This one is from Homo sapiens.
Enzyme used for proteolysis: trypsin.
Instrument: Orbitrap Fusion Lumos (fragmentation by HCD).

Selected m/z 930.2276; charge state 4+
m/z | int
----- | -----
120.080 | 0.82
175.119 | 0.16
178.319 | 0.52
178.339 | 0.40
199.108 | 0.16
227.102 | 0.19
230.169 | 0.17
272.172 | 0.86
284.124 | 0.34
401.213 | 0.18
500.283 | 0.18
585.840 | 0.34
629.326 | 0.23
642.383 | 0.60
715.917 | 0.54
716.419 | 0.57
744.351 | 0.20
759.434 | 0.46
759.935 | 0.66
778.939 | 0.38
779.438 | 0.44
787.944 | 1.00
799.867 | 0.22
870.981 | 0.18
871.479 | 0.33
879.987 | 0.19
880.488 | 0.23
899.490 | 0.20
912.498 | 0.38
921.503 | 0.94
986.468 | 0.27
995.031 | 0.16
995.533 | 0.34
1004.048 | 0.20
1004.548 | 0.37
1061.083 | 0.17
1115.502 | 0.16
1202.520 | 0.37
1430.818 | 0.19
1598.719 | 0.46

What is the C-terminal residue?
The residue is arginine (R).

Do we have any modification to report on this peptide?
Yes. Mods: a TMT 6/10/11-plex tag on the N-terminus, a TMT 6/10/11-plex tag on K1 and carbamidomethylation on C5.

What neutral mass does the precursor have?
Taking the proton mass 1.00728 off the m/z and then multiplying by 4 gives 3716.881 Da.

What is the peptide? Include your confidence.
[TMT6plex]-K[TMT6plex]FYLC[Carbamidomethyl]LFSGPSTFIPEGLSENQDEVEPR [0.99]

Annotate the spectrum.
immonium F at 120.080, y1 at 175.119, PE-28 internal at 199.108, PE internal at 227.102, cleaved tag at 230.169, y2 at 272.172, PEG internal at 284.124, y3 at 401.213, y4 at 500.283, b5^2+ at 585.840, y5 at 629.326, b6^2+ at 642.383, b7^2+ at 715.917, b7^2+ M+1 at 716.419, y6 at 744.351, b8^2+ at 759.434, b8^2+ M+1 at 759.935, b9-18^2+ at 778.939, b9-17^2+ at 779.438, b9^2+ at 787.944, y14^2+ at 799.867, b11-18^2+ at 870.981, b11-17^2+ at 871.479, b11^2+ at 879.987, b11^2+ M+1 at 880.488, b12-18^2+ at 921.503, b13-18^2+ at 995.031, b13-17^2+ at 995.533, b13^2+ at 1004.048, b13^2+ M+1 at 1004.548, y9 at 1115.502, y10 at 1202.520, b7 at 1430.818, y14 at 1598.719

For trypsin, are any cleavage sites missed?
1, located after K1.

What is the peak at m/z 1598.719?
At m/z 1598.719: y14, corresponding to the last 14 residues (PEGLSENQDEVEPR), charge 1+.

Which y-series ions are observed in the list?
y1, y2, y3, y4, y5, y6, y9, y10 and y14.